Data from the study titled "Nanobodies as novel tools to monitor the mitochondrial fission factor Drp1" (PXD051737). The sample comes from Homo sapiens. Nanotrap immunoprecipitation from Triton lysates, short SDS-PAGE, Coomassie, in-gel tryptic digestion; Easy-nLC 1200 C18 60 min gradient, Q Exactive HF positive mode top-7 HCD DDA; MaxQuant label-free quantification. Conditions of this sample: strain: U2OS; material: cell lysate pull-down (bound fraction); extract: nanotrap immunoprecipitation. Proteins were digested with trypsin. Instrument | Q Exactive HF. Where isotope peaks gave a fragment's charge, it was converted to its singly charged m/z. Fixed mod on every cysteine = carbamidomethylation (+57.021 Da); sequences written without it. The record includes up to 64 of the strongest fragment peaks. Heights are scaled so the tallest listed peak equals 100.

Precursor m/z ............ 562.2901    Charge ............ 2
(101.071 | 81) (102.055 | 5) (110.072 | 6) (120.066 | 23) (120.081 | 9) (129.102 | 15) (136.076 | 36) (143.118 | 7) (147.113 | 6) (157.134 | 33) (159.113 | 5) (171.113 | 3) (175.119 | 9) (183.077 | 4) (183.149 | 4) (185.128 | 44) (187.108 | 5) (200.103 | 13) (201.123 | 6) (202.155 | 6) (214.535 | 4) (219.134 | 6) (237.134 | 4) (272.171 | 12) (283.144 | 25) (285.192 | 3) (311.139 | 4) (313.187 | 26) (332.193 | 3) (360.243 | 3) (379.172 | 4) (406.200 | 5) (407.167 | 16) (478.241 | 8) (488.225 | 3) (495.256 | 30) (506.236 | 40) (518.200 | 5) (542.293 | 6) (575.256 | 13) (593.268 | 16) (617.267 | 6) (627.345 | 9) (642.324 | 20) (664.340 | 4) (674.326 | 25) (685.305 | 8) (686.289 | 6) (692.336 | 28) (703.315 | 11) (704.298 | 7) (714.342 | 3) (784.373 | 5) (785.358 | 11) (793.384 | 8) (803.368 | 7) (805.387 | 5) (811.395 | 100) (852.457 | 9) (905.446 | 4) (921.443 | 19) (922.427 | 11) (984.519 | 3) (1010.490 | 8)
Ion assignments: 120.07 [y1 +T], 219.13 [y2 +V], 542.29 [y5 +HVS], 714.34 [y7 +GD], 811.40 [y8 +P], 406.20 [y8²⁺], 1010.49 [y10 +AQ], 185.13 [b2 +IA], 313.19 [b3 +Q], 905.45 [b9], 102.06 [y1-H2O], 201.12 [y2-H2O], 793.38 [y8-H2O], 921.44 [y9-H2O], 922.43 [y9-NH3], 157.13 [a2], 285.19 [a3], 407.17 [internal-PGDH], 506.24 [internal-PGDHV], 593.27 [internal-PGDHVS], 101.07 [immonium Q], 110.07 [immonium H]
Likeliest peptide: IAQPGDHVSVT, 99%
Modified residues: none
Chemical formula: C48H78N14O17
Calculated mass: 1122.5669 Da
Precursor mass error: -1.1 ppm
Share of listed intensity explained: 54%
Bonds covered: 7 of 10
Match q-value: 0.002
Protein: DNA replication licensing factor MCM7 (MCM7, P33993)
Residues: 264-274
Measured neutral mass: 1122.566 Da
Cleavage: one end was not made by the enzyme
Order taken from the database: G5-D6, H7-S9